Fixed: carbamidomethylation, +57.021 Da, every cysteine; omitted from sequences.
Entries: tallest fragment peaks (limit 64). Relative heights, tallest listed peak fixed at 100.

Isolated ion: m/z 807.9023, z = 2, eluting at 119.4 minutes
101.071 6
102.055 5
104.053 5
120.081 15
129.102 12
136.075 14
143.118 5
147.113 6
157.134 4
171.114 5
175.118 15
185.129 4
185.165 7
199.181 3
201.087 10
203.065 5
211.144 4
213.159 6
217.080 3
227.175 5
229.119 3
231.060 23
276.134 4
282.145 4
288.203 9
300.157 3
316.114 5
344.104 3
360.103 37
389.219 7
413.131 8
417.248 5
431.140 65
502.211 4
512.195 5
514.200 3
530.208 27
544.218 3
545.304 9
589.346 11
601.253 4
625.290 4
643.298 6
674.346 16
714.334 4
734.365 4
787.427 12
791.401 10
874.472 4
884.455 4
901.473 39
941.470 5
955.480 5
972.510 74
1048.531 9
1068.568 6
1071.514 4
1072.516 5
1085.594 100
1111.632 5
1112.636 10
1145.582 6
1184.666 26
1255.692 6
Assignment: DDEAVLANLEQELR
Probability correct: 0.99
Chemical formula: C67H111N19O27; Theoretical neutral mass: 1613.7897 Da; Share of listed intensity explained: 77%; Backbone bonds with an ion: 12 of 13; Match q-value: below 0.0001
Labelled peaks: {"175.118": "y1", "288.203": "y2", "417.248": "y3", "545.304": "y4", "674.346": "y5", "787.427": "y6", "901.473": "y7", "972.510": "y8", "1085.594": "y9", "1184.666": "y10", "1255.692": "y11", "231.060": "b2", "360.103": "b3", "431.140": "b4", "530.208": "b5", "643.298": "b6", "714.334": "b7", "884.455": "y7-NH3", "955.480": "y8-NH3", "1068.568": "y9-NH3", "413.131": "b4-H2O", "512.195": "b5-H2O", "625.290": "b6-H2O", "203.065": "a2", "502.211": "a5", "143.118": "internal-AV-CO", "157.134": "internal-LA-CO", "171.114": "internal-AV", "185.129": "internal-LA", "185.165": "internal-VL-CO", "201.087": "internal-EA", "213.159": "internal-VL", "282.145": "internal-EAV-H2O", "300.157": "internal-EAV", "316.114": "internal-DEA", "101.071": "imm(Q)", "102.055": "imm(E)"}

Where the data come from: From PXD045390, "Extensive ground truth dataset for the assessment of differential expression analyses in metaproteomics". Peptides were generated by digestion with trypsin. Acquisition: HCD on Orbitrap Exploris 480.